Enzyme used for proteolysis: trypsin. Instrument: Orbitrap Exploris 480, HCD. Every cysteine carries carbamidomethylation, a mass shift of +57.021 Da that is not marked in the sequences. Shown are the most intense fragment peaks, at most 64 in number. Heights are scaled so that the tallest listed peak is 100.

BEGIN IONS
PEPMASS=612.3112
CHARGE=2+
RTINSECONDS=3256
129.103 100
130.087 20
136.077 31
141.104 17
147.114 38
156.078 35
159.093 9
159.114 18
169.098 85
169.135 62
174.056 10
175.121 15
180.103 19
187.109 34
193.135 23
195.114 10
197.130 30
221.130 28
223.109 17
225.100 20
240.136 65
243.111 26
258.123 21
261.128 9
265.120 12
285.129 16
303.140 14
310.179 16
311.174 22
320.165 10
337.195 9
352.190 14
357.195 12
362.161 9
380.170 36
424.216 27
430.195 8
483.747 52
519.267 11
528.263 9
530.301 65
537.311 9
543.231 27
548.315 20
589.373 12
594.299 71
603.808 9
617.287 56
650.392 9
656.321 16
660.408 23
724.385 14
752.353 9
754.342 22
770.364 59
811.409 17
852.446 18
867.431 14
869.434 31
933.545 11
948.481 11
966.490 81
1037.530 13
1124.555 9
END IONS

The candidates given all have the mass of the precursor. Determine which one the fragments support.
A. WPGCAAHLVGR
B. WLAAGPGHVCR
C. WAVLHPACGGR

C
The number of matched b and y ions is 3 for A, 3 for B and 10 for C.

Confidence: 0.99
Annotated peaks: 159.093 [imm W]; 175.121 [y1]; 258.123 [b2]; 357.195 [b3]; 483.747 [y9++]; 519.267 [y10++]; 617.287 [y6]; 754.342 [y7]; 867.431 [y8]; 966.490 [y9]; 1037.530 [y10]